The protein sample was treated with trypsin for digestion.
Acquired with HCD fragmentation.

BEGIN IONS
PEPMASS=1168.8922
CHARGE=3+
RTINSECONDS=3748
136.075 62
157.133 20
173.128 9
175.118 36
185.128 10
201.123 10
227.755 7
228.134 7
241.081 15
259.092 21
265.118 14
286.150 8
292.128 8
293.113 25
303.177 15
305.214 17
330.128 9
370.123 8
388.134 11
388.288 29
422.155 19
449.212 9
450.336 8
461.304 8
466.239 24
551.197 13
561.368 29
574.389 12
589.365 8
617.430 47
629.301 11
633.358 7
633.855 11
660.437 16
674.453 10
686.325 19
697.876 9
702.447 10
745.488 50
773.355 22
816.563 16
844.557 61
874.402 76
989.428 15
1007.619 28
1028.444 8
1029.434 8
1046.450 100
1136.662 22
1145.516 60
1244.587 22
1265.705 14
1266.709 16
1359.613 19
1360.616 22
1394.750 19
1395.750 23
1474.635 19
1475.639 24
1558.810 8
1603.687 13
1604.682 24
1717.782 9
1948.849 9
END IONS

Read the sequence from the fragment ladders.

Precursor (3+) at m/z 1168.8922: neutral mass 3503.655 Da.

y series read C-terminus first; origin at water plus a proton (19.018):
y1 175.118: +156.100 = R
y2 303.177: +128.059 = Q
y3 466.239: +163.062 = Y
y4 629.301: +163.062 = Y
y5 686.325: +57.024 = G
y6 773.355: +87.030 = S
y7 874.402: +101.047 = T
y8 989.428: +115.026 = D
y9 1046.450: +57.022 = G
y10 1145.516: +99.066 = V
y11 1244.587: +99.071 = V
y12 1359.613: +115.026 = D
y13 1474.635: +115.022 = D
y14 1603.687: +129.052 = E
From the last y ion to the intact peptide (MH+): 1900.98 = an unassigned stretch

b fragments, read from the N-terminus, starting with one proton (1.007):
b2 185.128: +184.121 = maybe A + L/I; order not shown
b3 617.430: +432.302 = K(+304.21)
b4 745.488: +128.058 = Q
b5 844.557: +99.069 = V
b6 1007.619: +163.062 = Y
b7 1136.662: +129.043 = E
b8 1265.705: +129.043 = E
b9 1394.750: +129.045 = E

b 1394.750 plus y 1603.687 differs from the neutral mass plus two protons by 507.23 = an unassigned stretch

Sequence with mass gaps: {184.121}K(+304.21)QVYEEE{507.23}EDDVVGDTSGYYQR.

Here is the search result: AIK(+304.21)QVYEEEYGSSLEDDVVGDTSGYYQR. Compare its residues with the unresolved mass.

AI accounts for the 184.121 gap (calc. 184.121).
YGSSL accounts for the 507.23 gap (calc. 507.233).
Its calculated mass is 3503.654 Da, and the precursor gives 3503.655.

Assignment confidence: 0.99
Peak assignments:
  175.118 y_1
  303.177 y_2
  466.239 y_3
  629.301 y_4
  686.325 y_5
  773.355 y_6
  874.402 y_7
  989.428 y_8
  1046.450 y_9
  1145.516 y_10
  1244.587 y_11
  1359.613 y_12
  1474.635 y_13
  1603.687 y_14
  185.128 b_2
  617.430 b_3
  745.488 b_4
  844.557 b_5
  1007.619 b_6
  1136.662 b_7
  1265.705 b_8
  633.358 b_8^2
  1394.750 b_9
  697.876 b_9^2
  286.150 y_2-NH3
  449.212 y_3-NH3
  1028.444 y_9-H2O
  157.133 a_2
  816.563 a_5
  173.128 internal SL-CO
  201.123 internal SL
  228.134 internal QV
  241.081 internal EE-H2O
  259.092 internal EE
  265.118 internal YE-CO
  292.128 internal YQ
  293.113 internal YE
  330.128 internal DDV
  370.123 internal EEE-H2O
  388.134 internal EEE
  422.155 internal YEE
  551.197 internal YEEE
  561.368 internal K(+304.21)Q
  660.437 internal K(+304.21)QV
  674.453 internal IK(+304.21)Q
  136.075 immonium Y
  305.214 cleaved tag
  633.855 b_8^2 isotope
  1266.709 b_8 isotope
  1360.616 y_12 isotope
  1395.750 b_9 isotope
  1475.639 y_13 isotope
  1604.682 y_14 isotope